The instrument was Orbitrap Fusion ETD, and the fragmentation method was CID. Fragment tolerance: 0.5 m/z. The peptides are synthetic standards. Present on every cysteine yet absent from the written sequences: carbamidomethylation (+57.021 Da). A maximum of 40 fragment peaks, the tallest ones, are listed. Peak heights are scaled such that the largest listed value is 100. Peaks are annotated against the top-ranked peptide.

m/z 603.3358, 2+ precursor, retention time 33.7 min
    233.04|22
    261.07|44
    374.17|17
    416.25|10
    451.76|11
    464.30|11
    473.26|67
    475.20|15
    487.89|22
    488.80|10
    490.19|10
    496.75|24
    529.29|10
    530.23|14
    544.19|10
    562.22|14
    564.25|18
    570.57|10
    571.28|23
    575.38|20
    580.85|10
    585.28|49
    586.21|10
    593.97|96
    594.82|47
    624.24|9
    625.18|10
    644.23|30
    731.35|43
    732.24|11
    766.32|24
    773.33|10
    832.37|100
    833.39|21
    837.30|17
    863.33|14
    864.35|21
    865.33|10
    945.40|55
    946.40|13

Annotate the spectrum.
233.04 [a2] | 261.07 [b2] | 374.17 [b3] | 416.25 [y3] | 473.26 [y8(2+)] | 475.20 [b4] | 530.23 [y4] | 544.19 [b5-18] | 562.22 [b5] | 593.97 [prec-18(2+)] | 644.23 [y5] | 731.35 [y6] | 732.24 [y6 M+1] | 773.33 [b7-17] | 832.37 [y7] | 833.39 [y7 M+1] | 945.40 [y8] | 946.40 [y8 M+1]

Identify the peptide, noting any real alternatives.
FLITSNNQLR
P(correct): 0.99

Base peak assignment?
The ion at m/z 832.37 is y7, corresponding to the last 7 residues (TSNNQLR), charge 1+.

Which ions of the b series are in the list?
b2, b3, b4 and b5.

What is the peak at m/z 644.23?
Identity of m/z 644.23: y5 - the last 5 residues (NNQLR), charge 1+.

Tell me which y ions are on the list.
y3, y4, y5, y6, y7 and y8.